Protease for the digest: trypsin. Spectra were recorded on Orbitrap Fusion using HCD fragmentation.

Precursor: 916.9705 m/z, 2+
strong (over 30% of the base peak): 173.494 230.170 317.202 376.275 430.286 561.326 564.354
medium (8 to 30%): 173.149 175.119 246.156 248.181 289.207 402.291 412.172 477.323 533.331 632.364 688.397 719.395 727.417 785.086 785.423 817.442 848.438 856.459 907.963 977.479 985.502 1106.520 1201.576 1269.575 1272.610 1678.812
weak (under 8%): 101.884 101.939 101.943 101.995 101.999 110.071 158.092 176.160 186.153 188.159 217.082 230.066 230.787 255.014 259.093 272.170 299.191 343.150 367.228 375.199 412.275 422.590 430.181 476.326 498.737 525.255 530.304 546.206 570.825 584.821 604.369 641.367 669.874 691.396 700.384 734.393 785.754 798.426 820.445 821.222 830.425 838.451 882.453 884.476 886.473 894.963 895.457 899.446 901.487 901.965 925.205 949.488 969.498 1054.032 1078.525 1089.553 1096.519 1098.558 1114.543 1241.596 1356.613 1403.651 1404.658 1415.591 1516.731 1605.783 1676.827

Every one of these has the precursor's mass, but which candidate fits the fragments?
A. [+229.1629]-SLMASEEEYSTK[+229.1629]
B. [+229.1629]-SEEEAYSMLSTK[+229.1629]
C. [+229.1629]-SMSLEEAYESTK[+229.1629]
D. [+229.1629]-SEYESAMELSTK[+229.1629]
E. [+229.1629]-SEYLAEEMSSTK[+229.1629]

Candidate A, [+229.1629]-SLMASEEEYSTK[+229.1629]. The counts of b and y ions that match are 21 for A, 7 for B, 9 for C, 7 for D and 7 for E.

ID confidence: 99%
Peak labels: int(SE) at 217.082 | cleaved tag at 230.170 | int(EE) at 259.093 | a1 at 289.207 | b1 at 317.202 | y1 at 376.275 | a2 at 402.291 | b2-H2O at 412.275 | b2 at 430.286 | y2 at 477.323 | a3 at 533.331 | b3 at 561.326 | y3 at 564.354 | a4 at 604.369 | b4 at 632.364 | a5 at 691.396 | b5 at 719.395 | y4 at 727.417 | a6 at 820.445 | b6-H2O at 830.425 | y5-H2O at 838.451 | b6 at 848.438 | y5 at 856.459 | precursor-H2O 2+ at 907.963 | a7 at 949.488 | b7 at 977.479 | y6 at 985.502 | a8 at 1078.525 | b8 at 1106.520 | y7 at 1114.543 | y8 at 1201.576 | a9 at 1241.596 | b9 at 1269.575 | y9 at 1272.610 | b10 at 1356.613 | y10 at 1403.651 | y10 isotope at 1404.658 | y11 at 1516.731